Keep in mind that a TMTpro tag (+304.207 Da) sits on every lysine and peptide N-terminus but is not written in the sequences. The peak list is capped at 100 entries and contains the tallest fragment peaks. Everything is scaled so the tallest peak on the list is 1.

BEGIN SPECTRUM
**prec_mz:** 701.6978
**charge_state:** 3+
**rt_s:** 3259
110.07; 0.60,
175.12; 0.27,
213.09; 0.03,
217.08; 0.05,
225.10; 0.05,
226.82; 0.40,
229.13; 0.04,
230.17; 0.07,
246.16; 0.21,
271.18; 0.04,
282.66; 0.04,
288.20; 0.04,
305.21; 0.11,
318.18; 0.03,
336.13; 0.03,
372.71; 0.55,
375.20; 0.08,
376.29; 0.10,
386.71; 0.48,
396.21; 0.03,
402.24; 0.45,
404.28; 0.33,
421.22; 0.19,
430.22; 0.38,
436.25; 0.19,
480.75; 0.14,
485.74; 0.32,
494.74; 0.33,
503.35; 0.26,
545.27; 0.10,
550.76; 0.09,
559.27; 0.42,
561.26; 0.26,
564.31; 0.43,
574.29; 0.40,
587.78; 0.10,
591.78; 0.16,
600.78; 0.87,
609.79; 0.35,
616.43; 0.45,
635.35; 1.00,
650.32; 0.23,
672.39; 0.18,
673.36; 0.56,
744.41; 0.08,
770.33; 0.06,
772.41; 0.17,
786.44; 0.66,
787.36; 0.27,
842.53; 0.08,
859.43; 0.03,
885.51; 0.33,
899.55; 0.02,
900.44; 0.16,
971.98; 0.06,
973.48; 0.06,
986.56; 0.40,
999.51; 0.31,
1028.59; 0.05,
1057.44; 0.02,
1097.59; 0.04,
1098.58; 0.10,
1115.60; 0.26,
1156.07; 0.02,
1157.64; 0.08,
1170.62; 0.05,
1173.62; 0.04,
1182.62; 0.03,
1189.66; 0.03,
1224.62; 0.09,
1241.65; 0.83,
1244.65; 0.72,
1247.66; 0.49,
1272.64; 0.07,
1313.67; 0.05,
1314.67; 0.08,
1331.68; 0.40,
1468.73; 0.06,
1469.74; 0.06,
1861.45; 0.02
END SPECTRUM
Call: MQAHSEETVIVGDNLR
Match confidence: 99%
Mods: only the fixed ones; Chemical formula: C82[13C]7H148N24[15N]2O30S; Precursor error: -1.7 ppm; Backbone bonds with an ion: 14 of 15; Precursor neutral mass: 2102.072 Da; Residues the ladder does not order: G12-D13
Labelled peaks:
110.07: imm(H)
175.12: y_1
217.08: int(SE)
225.10: int(HS)
271.18: y_2-NH3
288.20: y_2
305.21: cleaved tag
386.71: b_4(2+)
402.24: y_3
421.22: b_5-H2O(2+)
430.22: b_5(2+)
436.25: b_1
485.74: b_6-H2O(2+)
494.74: b_6(2+)
559.27: b_7(2+)
564.31: b_2
574.29: y_5
600.78: b_8-H2O(2+)
609.79: b_8(2+)
635.35: b_3
650.32: b_9-H2O(2+)
673.36: y_6
744.41: a_4
772.41: b_4
786.44: y_7
859.43: b_5
885.51: y_8
986.56: y_9
1097.59: y_10-H2O
1098.58: y_10-NH3
1115.60: y_10
1244.65: y_11
1313.67: y_12-H2O
1314.67: y_12-H2O 13C
1331.68: y_12
1468.73: y_13
1469.74: y_13 13C
Likely co-fragmented peptide: VVLPEGEEAR (2+), giving y_2 246.16, y_3 375.20, b_2 503.35, y_5 561.26, b_3 616.43, y_7 787.36, b_5 842.53, b_6 899.55, y_8 900.44, y_9 999.51, b_7 1028.59, b_8 1157.64

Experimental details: Digestion was done with trypsin. The spectra were recorded on Orbitrap Fusion Lumos.